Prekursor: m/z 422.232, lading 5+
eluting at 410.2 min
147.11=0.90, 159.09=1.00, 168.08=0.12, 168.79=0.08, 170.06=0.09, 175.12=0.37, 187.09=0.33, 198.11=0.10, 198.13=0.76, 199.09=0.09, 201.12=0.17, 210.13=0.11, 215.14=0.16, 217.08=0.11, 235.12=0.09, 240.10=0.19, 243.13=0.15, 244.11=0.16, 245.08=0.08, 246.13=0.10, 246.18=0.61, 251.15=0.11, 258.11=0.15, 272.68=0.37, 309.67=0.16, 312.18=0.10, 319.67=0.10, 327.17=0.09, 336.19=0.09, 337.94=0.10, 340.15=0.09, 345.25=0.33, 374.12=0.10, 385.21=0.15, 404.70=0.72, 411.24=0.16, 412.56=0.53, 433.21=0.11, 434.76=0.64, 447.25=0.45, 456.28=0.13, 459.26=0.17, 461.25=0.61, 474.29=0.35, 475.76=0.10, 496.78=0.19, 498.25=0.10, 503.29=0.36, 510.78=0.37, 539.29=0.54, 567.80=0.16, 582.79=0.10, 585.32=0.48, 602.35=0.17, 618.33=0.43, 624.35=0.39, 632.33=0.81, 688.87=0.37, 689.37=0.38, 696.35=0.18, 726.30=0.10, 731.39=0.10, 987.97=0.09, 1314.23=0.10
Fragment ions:
m/z 147.11: y1 +K
m/z 246.18: y2 +V
m/z 345.25: y3 +V
m/z 474.29: y4 +E
m/z 602.35: y5 +Q
m/z 731.39: y6 +E
m/z 404.70: b6²⁺
m/z 461.25: b7²⁺ +I
m/z 510.78: b8²⁺ +V
m/z 539.29: b9²⁺ +G
m/z 632.33: b10²⁺ +W
m/z 688.87: b11²⁺ +L
m/z 456.28: y4-H2O
m/z 585.32: y5-NH3
m/z 327.17: b5-H2O²⁺
m/z 215.14: LE-CO internal
m/z 240.10: QE-H2O internal
m/z 243.13: LE internal
m/z 244.11: GW internal
m/z 251.15: HI internal
m/z 258.11: QE internal
m/z 159.09: immonium W
m/z 689.37: b11²⁺ 13C
Putative IDs:
1) RQEKEHIVGWLEQEVVK (99%)
PTMs: none; Chemical formula: C94H151N27O28; Intensity explained: 52%; Bond coverage: 11 of 16; From protein: ATP synthase subunit b (TRIADDRAFT_63741, B3RRP7); Location: 205-221; Order taken from the database: R1-H6

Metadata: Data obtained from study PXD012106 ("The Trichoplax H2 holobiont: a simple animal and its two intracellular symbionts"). The sample under study is from Trichoplax sp. H2. The sample: material: whole animals. Digestion enzyme: trypsin. The instrument in this experiment was Q Exactive; ions were fragmented by HCD.